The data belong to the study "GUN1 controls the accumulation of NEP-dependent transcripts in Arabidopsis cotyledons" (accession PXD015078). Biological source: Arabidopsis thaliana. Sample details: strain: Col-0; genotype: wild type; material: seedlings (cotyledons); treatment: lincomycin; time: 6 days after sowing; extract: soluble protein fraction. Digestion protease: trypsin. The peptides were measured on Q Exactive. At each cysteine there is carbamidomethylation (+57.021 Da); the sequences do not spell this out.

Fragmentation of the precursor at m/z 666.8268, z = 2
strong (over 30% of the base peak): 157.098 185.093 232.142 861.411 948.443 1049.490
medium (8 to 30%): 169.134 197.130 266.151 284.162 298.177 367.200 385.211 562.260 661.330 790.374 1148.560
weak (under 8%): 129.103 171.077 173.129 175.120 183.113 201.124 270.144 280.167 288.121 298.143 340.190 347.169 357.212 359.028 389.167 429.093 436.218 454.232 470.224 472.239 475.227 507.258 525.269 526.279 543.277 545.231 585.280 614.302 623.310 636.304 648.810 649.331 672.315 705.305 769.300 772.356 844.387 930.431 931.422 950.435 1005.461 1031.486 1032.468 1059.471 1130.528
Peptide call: SPVTSAEVSQDGR (confidence 0.99)
PTMs: none; Elemental formula: C53H89N17O23; Monoisotopic mass: 1331.6317 Da; Share of listed intensity explained: 93%; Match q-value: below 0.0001; Residues whose order the peaks leave open: none
Interpreted peaks: 157.098: a2+, 169.134: int(PV-CO), 173.129: int(VT-CO), 175.120: y1+, 183.113: int(VT-H2O), 185.093: b2+, 197.130: int(PV), 201.124: int(VT), 232.142: y2+, 266.151: b3-H2O+, 280.167: int(PVT-H2O), 284.162: b3+, 288.121: int(SAE), 298.177: int(PVT), 347.169: y3+, 357.212: a4+, 367.200: b4-H2O+, 385.211: b4+, 389.167: int(TSAE), 454.232: b5-H2O+, 472.239: b5+, 475.227: y4+, 525.269: b6-H2O+, 543.277: b6+, 545.231: y5-NH3+, 562.260: y5+, 614.302: y12-H2O++, 623.310: y12++, 661.330: y6+, 772.356: y7-H2O+, 790.374: y7+, 844.387: y8-NH3+, 861.411: y8+, 930.431: y9-H2O+, 931.422: y9-NH3+, 948.443: y9+, 1031.486: y10-H2O+, 1032.468: y10-NH3+, 1049.490: y10+, 1148.560: y11+